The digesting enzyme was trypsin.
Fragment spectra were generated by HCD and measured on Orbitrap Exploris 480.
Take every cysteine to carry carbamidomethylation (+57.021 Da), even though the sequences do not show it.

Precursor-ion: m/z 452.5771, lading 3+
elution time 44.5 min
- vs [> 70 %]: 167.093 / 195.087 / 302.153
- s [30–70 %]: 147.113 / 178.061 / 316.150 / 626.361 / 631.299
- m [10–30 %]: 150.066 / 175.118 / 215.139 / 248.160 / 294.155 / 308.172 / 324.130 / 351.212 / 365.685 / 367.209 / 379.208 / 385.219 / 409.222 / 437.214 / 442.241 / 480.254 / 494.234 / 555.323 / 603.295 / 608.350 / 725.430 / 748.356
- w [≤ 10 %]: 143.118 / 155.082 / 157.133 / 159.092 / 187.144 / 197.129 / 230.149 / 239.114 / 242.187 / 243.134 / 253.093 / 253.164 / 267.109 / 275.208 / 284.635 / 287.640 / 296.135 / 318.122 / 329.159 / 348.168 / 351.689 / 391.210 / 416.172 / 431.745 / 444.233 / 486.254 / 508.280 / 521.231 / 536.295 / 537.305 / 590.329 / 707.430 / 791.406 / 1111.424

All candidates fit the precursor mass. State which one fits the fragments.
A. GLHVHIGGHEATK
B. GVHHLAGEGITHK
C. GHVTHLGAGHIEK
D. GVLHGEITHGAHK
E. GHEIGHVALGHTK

Result: E, GHEIGHVALGHTK. Match counts for b and y ions: 3 for A, 6 for B, 4 for C, 1 for D and 16 for E.

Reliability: firm
Fragment assignments: 147.113 y1 | 248.160 y2 | 385.219 y3 | 442.241 y4 | 555.323 y5 | 626.361 y6 | 725.430 y7 | 431.745 y8^2 | 195.087 b2 | 324.130 b3 | 437.214 b4 | 494.234 b5 | 631.299 b6 | 316.150 b6^2 | 365.685 b7^2 | 486.254 b10^2 | 230.149 y2-H2O | 367.209 y3-H2O | 608.350 y6-H2O | 167.093 a2 | 296.135 a3 | 409.222 a4 | 603.295 a6 | 215.139 int. EI-CO | 239.114 int. HT | 243.134 int. EI | 267.109 int. HE | 294.155 int. GHV | 308.172 int. IGH | 379.208 int. ALGH